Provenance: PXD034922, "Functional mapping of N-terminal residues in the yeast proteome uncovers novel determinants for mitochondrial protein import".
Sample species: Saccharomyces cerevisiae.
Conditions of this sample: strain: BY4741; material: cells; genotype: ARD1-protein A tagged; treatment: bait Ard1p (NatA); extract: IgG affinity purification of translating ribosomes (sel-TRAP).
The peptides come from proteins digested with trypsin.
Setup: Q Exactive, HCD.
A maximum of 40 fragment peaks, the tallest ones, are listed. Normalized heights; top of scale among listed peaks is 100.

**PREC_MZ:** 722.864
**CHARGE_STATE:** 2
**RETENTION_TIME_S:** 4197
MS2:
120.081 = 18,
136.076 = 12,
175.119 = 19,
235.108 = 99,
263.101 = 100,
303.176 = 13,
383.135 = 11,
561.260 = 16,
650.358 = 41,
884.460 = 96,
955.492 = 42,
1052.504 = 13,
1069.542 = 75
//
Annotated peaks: 175.119 -> y1 +R; 303.176 -> y2 +Q; 650.358 -> y5 +SFL; 884.460 -> y7 +YA; 955.492 -> y8 +A; 1069.542 -> y9 +N; 263.101 -> b2 +DF; 561.260 -> b5 +INA; 1052.504 -> y9-17; 235.108 -> a2; 120.081 -> imm F; 136.076 -> imm Y
Leading candidate: DFINAYASFLQR (high, 99%)
Modified residues: none | Molecular formula: C67H97N17O19 | Theoretical neutral mass: 1443.7147 Da | Explained intensity: 98% | Backbone bonds with an ion: 7 of 11 | Measured neutral mass: 1443.713 Da | Peptide ends: one end was not made by the enzyme | Order taken from the database: D1-F2, Y6-A7, S8-L10